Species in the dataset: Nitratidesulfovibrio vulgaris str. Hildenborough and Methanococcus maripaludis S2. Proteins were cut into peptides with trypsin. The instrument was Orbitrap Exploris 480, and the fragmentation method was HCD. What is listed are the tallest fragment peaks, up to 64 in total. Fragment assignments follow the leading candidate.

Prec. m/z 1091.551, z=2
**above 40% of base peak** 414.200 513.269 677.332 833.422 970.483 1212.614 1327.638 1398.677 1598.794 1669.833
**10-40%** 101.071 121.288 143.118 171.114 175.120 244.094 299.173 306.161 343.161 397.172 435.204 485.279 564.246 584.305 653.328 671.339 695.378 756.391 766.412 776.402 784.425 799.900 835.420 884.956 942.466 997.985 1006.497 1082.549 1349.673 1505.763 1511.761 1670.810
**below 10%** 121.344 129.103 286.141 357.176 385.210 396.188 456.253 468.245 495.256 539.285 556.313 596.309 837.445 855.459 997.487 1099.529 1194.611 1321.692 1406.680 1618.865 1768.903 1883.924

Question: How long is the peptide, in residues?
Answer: 20 residues long.

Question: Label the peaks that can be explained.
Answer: y12 (1398.677); b4 (414.200); b10 (970.483); y7 (833.422); y14 (1598.794); y11 (1327.638); y15 (1669.833); b5 (513.269); b12 (1212.614); y5 (677.332); p-H2O²⁺ (1082.549); y13 (1511.761); internal QD (244.094); y18²⁺ (1006.497); y15²⁺ (835.420); b6 (584.305); y16²⁺ (884.956); y4 (564.246); y18-NH3²⁺ (997.985); internal VQD (343.161); y14²⁺ (799.900); y2 (306.161); b13 (1349.673); b8-H2O (766.412); y3 (435.204); b3 (299.173); b7 (671.339); y17²⁺ (942.466); b15 (1505.763); y1 (175.120); b7-H2O (653.328); imm. Q (101.071); a2 (143.118); b2 (171.114); y6 (776.402); b4-NH3 (397.172); b8 (784.425); y13²⁺ (756.391); y18-H2O²⁺ (997.487); internal DVA (286.141); b11 (1099.529); b9 (855.459); y17 (1883.924); b16 (1618.865); b5-H2O (495.256); a6 (556.313); b12-H2O (1194.611); y16 (1768.903); b4-H2O (396.188); b9-H2O (837.445)

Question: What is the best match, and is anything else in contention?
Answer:
1. AVQDVASLADELHGVIEEMR | almost certain, 99%

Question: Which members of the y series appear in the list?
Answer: y1, y2, y3, y4, y5, y6, y7, y11, y12, y13, y14, y15, y16, y17 and y18.

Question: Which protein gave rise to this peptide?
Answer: Methyl-accepting chemotaxis protein (DVU_1869, Q72AX1, Nitratidesulfovibrio vulgaris), residues 750 to 769.

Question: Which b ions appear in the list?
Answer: b2, b3, b4, b5, b6, b7, b8, b9, b10, b11, b12, b13, b15 and b16.

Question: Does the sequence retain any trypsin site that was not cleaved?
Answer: Zero.